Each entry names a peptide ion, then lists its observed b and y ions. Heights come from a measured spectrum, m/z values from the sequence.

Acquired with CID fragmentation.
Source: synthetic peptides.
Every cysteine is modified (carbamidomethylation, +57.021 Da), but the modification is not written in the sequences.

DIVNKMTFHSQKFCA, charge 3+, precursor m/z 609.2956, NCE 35
229.118; 14% [b2] / 250.086; 6% [y2] / 263.128; 1% [y4++] / 327.157; 1% [y5++] / 328.187; 3% [b3]
351.186; 1% [b6++] / 397.154; 5% [y3] / 439.203; 9% [y7++] / 442.230; 3% [b4] / 475.244; 3% [b8++]
512.737; 5% [y8++] / 525.249; 7% [y4] / 543.774; 13% [b9++] / 563.261; 10% [y9++] / 587.290; 16% [b10++]
628.781; 11% [y10++] / 651.319; 5% [b11++] / 653.308; 7% [y5] / 692.829; 17% [y11++] / 701.365; 5% [b6]
715.366; 9% [b12++] / 740.340; 40% [y6] / 749.850; 68% [y12++] / 788.901; 11% [b13++] / 799.384; 100% [y13++]
802.413; 4% [b7] / 868.916; 4% [b14++] / 877.398; 7% [y7] / 949.481; 7% [b8] / 1024.467; 2% [y8]
1086.540; 1% [b9] / 1125.515; 1% [y9] / 1173.572; 1% [b10] / 1256.555; 1% [y10] / 1301.631; 1% [b11]

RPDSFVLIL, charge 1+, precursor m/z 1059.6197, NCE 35
358.270; 1% [y3] / 369.188; 45% [b3] / 456.220; 4% [b4] / 603.289; 10% [b5] / 604.407; 1% [y5]
702.357; 24% [b6] / 815.441; 56% [b7] / 903.519; 2% [y8] / 928.525; 100% [b8]

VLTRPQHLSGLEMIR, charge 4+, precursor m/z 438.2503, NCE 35
144.605; 1% [y2++] / 175.119; 7% [y1] / 210.125; 5% [y3++] / 213.160; 8% [b2] / 274.647; 2% [y4++]
278.164; 1% [b7+++] / 284.184; 1% [b5++] / 288.203; 15% [y2] / 314.207; 1% [b3] / 315.859; 1% [b8+++]
331.189; 1% [y5++] / 344.870; 3% [b9+++] / 348.214; 1% [b6++] / 363.877; 2% [b10+++] / 395.213; 2% [y10+++]
401.572; 10% [b11+++] / 403.215; 2% [y7++] / 419.243; 42% [y3] / 427.564; 2% [y11+++] / 459.758; 2% [y8++]
470.309; 1% [b4] / 473.285; 3% [b8++] / 479.598; 1% [y12+++] / 488.266; 1% [b13+++] / 513.280; 100% [y13+++]
516.801; 4% [b9++] / 528.287; 3% [y9++] / 545.312; 38% [b10++] / 548.286; 17% [y4] / 550.975; 29% [y14+++]
567.361; 1% [b5] / 601.854; 47% [b11++] / 661.370; 2% [y5] / 666.375; 15% [b12++] / 695.420; 1% [b6]
718.392; 2% [y6] / 731.895; 2% [b13++] / 788.437; 1% [b14++] / 805.424; 1% [y7] / 832.479; 1% [b7]
918.508; 1% [y8] / 945.563; 1% [b8] / 1032.595; 1% [b9] / 1089.616; 1% [b10]

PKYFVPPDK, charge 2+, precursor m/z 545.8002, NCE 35
226.155; 29% [b2] / 262.140; 1% [y2] / 278.160; 1% [y5++] / 318.181; 1% [b5++] / 359.193; 5% [y3]
366.708; 1% [b6++] / 389.218; 17% [b3] / 415.234; 2% [b7++] / 433.226; 1% [y7++] / 456.245; 95% [y4]
472.747; 5% [b8++] / 497.274; 20% [y8++] / 536.287; 32% [b4] / 555.314; 9% [y5] / 635.355; 76% [b5]
702.382; 26% [y6] / 732.408; 4% [b6] / 829.461; 2% [b7] / 865.445; 100% [y7] / 944.488; 14% [b8]
993.540; 3% [y8]

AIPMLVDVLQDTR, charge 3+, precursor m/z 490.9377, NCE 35
175.119; 2% [y1] / 185.128; 12% [b2] / 196.100; 1% [y3++] / 260.130; 2% [y4++] / 276.167; 1% [y2]
282.181; 1% [b3] / 316.672; 3% [y5++] / 366.206; 1% [y6++] / 391.194; 6% [y3] / 413.222; 4% [b4]
423.719; 64% [y7++] / 473.254; 17% [y8++] / 519.252; 12% [y4] / 526.306; 3% [b5] / 529.796; 2% [y9++]
595.316; 1% [y10++] / 625.374; 18% [b6] / 632.336; 3% [y5] / 643.842; 100% [y11++] / 700.384; 1% [y12++]
731.405; 1% [y6] / 740.401; 1% [b7] / 839.470; 3% [b8] / 846.432; 1% [y7] / 945.500; 1% [y8]
952.554; 1% [b9] / 1058.584; 1% [y9]

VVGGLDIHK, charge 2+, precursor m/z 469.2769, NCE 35
147.113; 2% [y1] / 199.144; 21% [b2] / 256.166; 1% [b3] / 284.172; 1% [y2] / 313.187; 1% [b4]
341.698; 1% [y6++] / 370.208; 25% [y7++] / 396.224; 1% [b8++] / 397.256; 4% [y3] / 419.743; 17% [y8++]
426.271; 2% [b5] / 512.283; 4% [y4] / 541.298; 3% [b6] / 625.367; 3% [y5] / 654.382; 1% [b7]
682.388; 4% [y6] / 739.410; 100% [y7] / 791.441; 6% [b8] / 838.478; 3% [y8]

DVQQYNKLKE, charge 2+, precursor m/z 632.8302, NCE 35
215.103; 8% [b2] / 276.155; 15% [y2] / 316.192; 1% [y5++] / 343.161; 10% [b3] / 389.239; 10% [y3]
461.753; 2% [y7++] / 471.220; 8% [b4] / 495.256; 1% [b8++] / 517.334; 61% [y4] / 525.783; 25% [y8++]
559.304; 22% [b9++] / 575.317; 38% [y9++] / 748.326; 7% [b6] / 794.441; 29% [y6] / 876.421; 12% [b7]
922.499; 22% [y7] / 989.505; 100% [b8] / 1050.558; 7% [y8] / 1117.600; 5% [b9] / 1149.626; 1% [y9]

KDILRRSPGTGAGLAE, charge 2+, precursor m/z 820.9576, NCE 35
332.182; 1% [y3] / 357.213; 1% [b3] / 389.203; 1% [y4] / 470.297; 2% [b4] / 508.262; 1% [y11++]
512.307; 1% [b9++] / 517.262; 1% [y6] / 562.830; 1% [b10++] / 586.313; 2% [y12++] / 591.341; 1% [b11++]
618.309; 2% [y7] / 626.398; 6% [b5] / 642.855; 2% [y13++] / 655.370; 3% [b13++] / 675.331; 2% [y8]
699.397; 100% [y14++] / 711.912; 3% [b14++] / 747.431; 25% [b15++] / 756.910; 22% [y15++] / 772.384; 9% [y9]
782.500; 4% [b6] / 859.416; 2% [y10] / 869.532; 1% [b7] / 966.584; 1% [b8] / 1015.517; 4% [y11]
1023.606; 1% [b9] / 1171.618; 1% [y12] / 1181.675; 1% [b11] / 1252.712; 1% [b12] / 1309.734; 1% [b13]
1397.786; 1% [y14] / 1512.813; 1% [y15]

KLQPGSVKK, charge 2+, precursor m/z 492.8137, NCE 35
147.113; 12% [y1] / 231.158; 1% [y4++] / 234.152; 4% [b4++] / 242.186; 7% [b2] / 275.208; 21% [y2]
306.179; 1% [b6++] / 308.195; 1% [y6++] / 355.713; 8% [b7++] / 370.245; 3% [b3] / 372.224; 1% [y7++]
374.276; 1% [y3] / 461.308; 7% [y4] / 467.298; 2% [b4] / 518.330; 1% [y5] / 524.319; 1% [b5]
611.351; 1% [b6] / 615.382; 2% [y6] / 710.420; 100% [b7] / 743.441; 1% [y7] / 838.515; 73% [b8]
856.525; 12% [y8]

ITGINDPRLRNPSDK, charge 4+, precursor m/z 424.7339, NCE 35
147.113; 1% [y1] / 175.090; 1% [y3++] / 215.139; 4% [b2] / 223.616; 1% [y4++] / 262.140; 1% [y2]
272.160; 1% [b3] / 277.156; 1% [y7+++] / 329.189; 1% [y8+++] / 349.172; 1% [y3] / 358.688; 1% [y6++]
361.540; 100% [y9+++] / 385.245; 1% [b4] / 415.230; 1% [y7++] / 417.570; 1% [b11+++] / 437.897; 1% [y11+++]
446.225; 1% [y4] / 449.921; 1% [b12+++] / 475.592; 1% [y12+++] / 478.932; 1% [b13+++] / 490.780; 1% [b9++]
493.281; 1% [y8++] / 494.599; 62% [y13+++] / 499.287; 1% [b5] / 517.274; 1% [b14+++] / 528.281; 26% [y14+++]
541.807; 2% [y9++] / 560.267; 1% [y5] / 568.830; 1% [b10++] / 599.320; 1% [y10++] / 614.314; 12% [b6]
656.342; 1% [y11++] / 674.378; 1% [b12++] / 712.884; 1% [y12++] / 716.369; 1% [y6] / 741.395; 1% [y13++]
775.408; 1% [b14++] / 829.453; 1% [y7]

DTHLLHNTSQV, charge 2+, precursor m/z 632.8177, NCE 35
217.082; 1% [b2] / 246.145; 6% [y2] / 333.177; 5% [y3] / 343.167; 1% [y6++] / 354.141; 9% [b3]
359.188; 2% [b6++] / 416.209; 2% [b7++] / 434.225; 3% [y4] / 456.251; 1% [y8++] / 466.733; 21% [b8++]
467.225; 19% [b4] / 510.249; 15% [b9++] / 524.780; 29% [y9++] / 548.267; 7% [y5] / 574.278; 100% [b10++]
575.304; 83% [y10++] / 580.309; 15% [b5] / 685.326; 14% [y6] / 717.368; 15% [b6] / 798.410; 14% [y7]
831.411; 11% [b7] / 911.495; 10% [y8] / 932.458; 19% [b8] / 1019.490; 20% [b9] / 1048.553; 1% [y9]
1147.549; 2% [b10] / 1149.601; 1% [y10]